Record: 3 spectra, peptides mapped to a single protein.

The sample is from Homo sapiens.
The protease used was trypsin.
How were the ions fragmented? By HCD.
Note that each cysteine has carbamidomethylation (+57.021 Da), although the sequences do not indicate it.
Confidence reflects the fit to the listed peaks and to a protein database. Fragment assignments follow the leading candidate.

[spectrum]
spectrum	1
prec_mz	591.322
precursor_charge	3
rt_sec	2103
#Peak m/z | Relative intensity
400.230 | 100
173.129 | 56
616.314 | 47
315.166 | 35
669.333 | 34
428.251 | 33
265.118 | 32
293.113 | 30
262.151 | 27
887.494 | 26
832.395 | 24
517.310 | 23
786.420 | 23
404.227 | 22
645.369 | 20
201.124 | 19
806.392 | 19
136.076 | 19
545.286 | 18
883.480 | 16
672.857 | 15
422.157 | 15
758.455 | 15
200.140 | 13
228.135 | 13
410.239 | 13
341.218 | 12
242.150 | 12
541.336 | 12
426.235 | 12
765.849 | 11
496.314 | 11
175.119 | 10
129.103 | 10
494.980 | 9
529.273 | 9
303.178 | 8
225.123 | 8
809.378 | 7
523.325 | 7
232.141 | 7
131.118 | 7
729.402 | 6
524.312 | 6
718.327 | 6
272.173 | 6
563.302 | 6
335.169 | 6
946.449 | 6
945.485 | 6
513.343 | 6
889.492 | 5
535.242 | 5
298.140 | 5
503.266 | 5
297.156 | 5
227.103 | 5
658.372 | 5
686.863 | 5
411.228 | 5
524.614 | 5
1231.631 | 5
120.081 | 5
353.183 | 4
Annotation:
m/z 175.119: y1 +R
m/z 303.178: y2 +Q
m/z 400.230: y3 +P
m/z 669.333: y6 +PGD
m/z 335.169: y6++
m/z 806.392: y7 +H
m/z 503.266: y9++ +AK
m/z 1231.631: y11 +PE
m/z 616.314: y11++
m/z 672.857: y12++ +L
m/z 729.402: y13++ +L
m/z 786.420: y14++ +N
m/z 524.614: y14+++
m/z 201.124: b2 +SL
m/z 315.166: b3 +N
m/z 428.251: b4 +L
m/z 541.336: b5 +L
m/z 686.863: b13++
m/z 297.156: b3-H2O
m/z 298.140: b3-NH3
m/z 410.239: b4-H2O
m/z 411.228: b4-NH3
m/z 523.325: b5-H2O
m/z 524.312: b5-NH3
m/z 173.129: a2
m/z 513.343: a5
m/z 200.140: int(AK)
m/z 227.103: int(PE)
m/z 228.135: int(LN)
m/z 341.218: int(LNL)
m/z 426.235: int(PEAK)
Candidates:
- SLNLLPEAKHPGDPQR, 99%

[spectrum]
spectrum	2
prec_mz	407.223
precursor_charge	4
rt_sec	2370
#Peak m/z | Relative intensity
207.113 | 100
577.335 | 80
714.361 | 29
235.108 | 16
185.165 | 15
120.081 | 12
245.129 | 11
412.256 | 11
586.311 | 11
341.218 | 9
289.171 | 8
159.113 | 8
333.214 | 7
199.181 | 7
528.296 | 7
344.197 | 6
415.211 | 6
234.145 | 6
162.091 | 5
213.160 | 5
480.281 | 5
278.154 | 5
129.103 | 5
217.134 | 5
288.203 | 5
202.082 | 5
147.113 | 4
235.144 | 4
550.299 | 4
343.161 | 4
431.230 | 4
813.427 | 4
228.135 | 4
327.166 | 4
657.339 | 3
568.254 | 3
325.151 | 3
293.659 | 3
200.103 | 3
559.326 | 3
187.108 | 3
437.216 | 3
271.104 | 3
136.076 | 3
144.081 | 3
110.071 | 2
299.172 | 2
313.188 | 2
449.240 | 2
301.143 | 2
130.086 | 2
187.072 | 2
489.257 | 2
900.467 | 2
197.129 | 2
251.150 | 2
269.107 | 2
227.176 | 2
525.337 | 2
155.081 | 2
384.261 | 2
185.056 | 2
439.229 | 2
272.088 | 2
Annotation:
m/z 147.113: y1 +K
m/z 278.154: y2 +M
m/z 415.211: y3 +H
m/z 528.296: y4 +I
m/z 657.339: y5 +E
m/z 714.361: y6 +G
m/z 813.427: y7 +V
m/z 900.467: y8 +S
m/z 213.160: b2 +IV
m/z 341.218: b3 +Q
m/z 412.256: b4 +A
m/z 525.337: b5 +L
m/z 129.103: y1-H2O
m/z 130.086: y1-NH3
m/z 185.165: a2
m/z 384.261: a4
m/z 299.172: int(VQA)
m/z 313.188: int(QAL)
m/z 437.216: int(GEIH)
m/z 110.071: immonium H
Candidates:
- IVQALSNSVGEIHMK, 99%

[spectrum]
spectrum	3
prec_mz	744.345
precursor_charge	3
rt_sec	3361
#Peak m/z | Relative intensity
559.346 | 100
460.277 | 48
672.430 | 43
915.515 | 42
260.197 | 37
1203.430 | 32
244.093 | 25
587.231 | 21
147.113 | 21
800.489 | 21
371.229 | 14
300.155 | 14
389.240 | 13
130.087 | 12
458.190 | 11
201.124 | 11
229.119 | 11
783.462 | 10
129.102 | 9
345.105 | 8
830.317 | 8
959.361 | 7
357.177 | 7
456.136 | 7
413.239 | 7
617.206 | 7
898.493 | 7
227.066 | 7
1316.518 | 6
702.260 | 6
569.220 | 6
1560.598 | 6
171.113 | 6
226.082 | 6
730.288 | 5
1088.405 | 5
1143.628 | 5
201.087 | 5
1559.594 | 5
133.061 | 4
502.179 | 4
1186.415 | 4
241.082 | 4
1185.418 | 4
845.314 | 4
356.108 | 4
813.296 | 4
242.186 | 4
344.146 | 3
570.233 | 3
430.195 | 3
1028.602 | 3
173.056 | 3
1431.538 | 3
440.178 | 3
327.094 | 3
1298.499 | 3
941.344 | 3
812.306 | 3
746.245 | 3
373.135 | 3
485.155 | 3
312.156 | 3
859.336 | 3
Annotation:
m/z 147.113: y1 +K
m/z 260.197: y2 +I
m/z 389.240: y3 +E
m/z 460.277: y4 +A
m/z 559.346: y5 +V
m/z 672.430: y6 +I
m/z 800.489: y7 +Q
m/z 915.515: y8 +D
m/z 1028.602: y9 +I
m/z 1143.628: y10 +D
m/z 173.056: b2 +GD
m/z 345.105: b4 +GD
m/z 458.190: b5 +L
m/z 587.231: b6 +E
m/z 702.260: b7 +D
m/z 830.317: b8 +Q
m/z 959.361: b9 +E
m/z 1088.405: b10 +E
m/z 1203.430: b11 +D
m/z 1316.518: b12 +I
m/z 1431.538: b13 +D
m/z 1559.594: b14 +Q
m/z 129.102: y1-H2O
m/z 130.087: y1-NH3
m/z 242.186: y2-H2O
m/z 371.229: y3-H2O
m/z 783.462: y7-NH3
m/z 898.493: y8-NH3
m/z 327.094: b4-H2O
m/z 440.178: b5-H2O
m/z 569.220: b6-H2O
m/z 812.306: b8-H2O
m/z 813.296: b8-NH3
m/z 941.344: b9-H2O
m/z 1185.418: b11-H2O
m/z 1298.499: b12-H2O
m/z 430.195: a5
m/z 171.113: int(VA)
m/z 201.087: int(AE)
m/z 201.124: int(DL-CO)
m/z 229.119: int(DL)
m/z 244.093: int(DQ)
m/z 300.155: int(VAE)
m/z 344.146: int(DID)
m/z 357.177: int(IDQ)
m/z 373.135: int(EDQ)
m/z 413.239: int(IVAE)
m/z 502.179: int(EDQE)
m/z 1186.415: b11-H2O 13C
m/z 1560.598: b14 13C
Candidates:
- GDGDLEDQEEDIDQIVAEIK, 99%

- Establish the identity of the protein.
  Amyloid-beta A4 precursor protein-binding family A member 2 (APBA2, Q99767).

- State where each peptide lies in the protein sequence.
  GDGDLEDQEEDIDQIVAEIK (215-234), SLNLLPEAKHPGDPQR (283-298), IVQALSNSVGEIHMK (716-730).

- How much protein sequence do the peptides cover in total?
  The covered part amounts to 51 of 749 residues (7%).